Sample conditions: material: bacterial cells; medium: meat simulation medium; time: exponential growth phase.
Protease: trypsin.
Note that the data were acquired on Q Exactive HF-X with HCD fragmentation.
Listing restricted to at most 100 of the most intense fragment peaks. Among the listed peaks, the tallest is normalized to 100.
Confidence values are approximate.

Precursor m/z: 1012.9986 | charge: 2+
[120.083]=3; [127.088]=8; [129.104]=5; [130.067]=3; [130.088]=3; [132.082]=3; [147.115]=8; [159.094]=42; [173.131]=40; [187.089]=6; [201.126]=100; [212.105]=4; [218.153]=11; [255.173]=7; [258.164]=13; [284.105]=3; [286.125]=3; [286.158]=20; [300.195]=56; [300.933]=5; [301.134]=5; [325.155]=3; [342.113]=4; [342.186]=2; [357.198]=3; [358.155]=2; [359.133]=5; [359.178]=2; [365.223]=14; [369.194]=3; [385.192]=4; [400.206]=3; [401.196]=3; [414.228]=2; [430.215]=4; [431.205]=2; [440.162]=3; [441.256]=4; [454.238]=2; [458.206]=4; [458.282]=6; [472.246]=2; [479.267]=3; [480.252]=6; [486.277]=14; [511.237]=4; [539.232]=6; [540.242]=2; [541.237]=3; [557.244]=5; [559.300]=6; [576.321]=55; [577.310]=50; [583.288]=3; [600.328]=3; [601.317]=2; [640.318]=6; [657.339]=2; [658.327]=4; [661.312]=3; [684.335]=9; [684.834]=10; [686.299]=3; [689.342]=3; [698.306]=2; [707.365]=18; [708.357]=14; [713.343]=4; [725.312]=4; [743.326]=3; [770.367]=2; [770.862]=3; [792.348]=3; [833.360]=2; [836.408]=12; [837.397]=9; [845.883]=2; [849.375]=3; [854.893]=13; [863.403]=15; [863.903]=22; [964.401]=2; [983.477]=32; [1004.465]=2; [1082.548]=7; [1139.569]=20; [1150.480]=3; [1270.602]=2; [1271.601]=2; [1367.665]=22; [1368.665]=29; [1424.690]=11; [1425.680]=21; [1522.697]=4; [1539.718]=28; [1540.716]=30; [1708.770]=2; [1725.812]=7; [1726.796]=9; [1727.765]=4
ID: TVVWN(+0.98)GPMGVFEMPNFAK
P(correct): 55%
Could also be: n/a
Fragment ions: immonium F = 120.083; y1-H2O = 129.104; y1-NH3 = 130.088; y1 = 147.115; immonium W = 159.094; a2 = 173.131; b2 = 201.126; int(PN) = 212.105; y2 = 218.153; int(VW-CO) = 258.164; int(GPM) = 286.125; int(VW) = 286.158; b3 = 300.195; int(PNF) = 359.178; y3 = 365.223; int(PMGV) = 385.192; int(PNFA) = 430.215; int(VWN(+0.98)G) = 458.206; a4 = 458.282; y4 = 479.267; b4 = 486.277; y5-NH3 = 559.300; y5 = 576.321; b6-H2O = 640.318; b6 = 658.327; int(PMGVFE) = 661.312; y12++ = 684.335; y12++ isotope = 684.834; y6 = 707.365; y14++ = 770.367; y14++ isotope = 770.862; y7 = 836.408; y15-NH3++ = 854.893; y15++ = 863.403; y15++ isotope = 863.903; y8 = 983.477; y9 = 1082.548; y10 = 1139.569; y11 = 1270.602; y11 isotope = 1271.601; y12 = 1367.665; y12 isotope = 1368.665; y13 = 1424.690; y14-NH3 = 1522.697; y14 = 1539.718; y14 isotope = 1540.716; y15-NH3 = 1708.770; y15 = 1725.812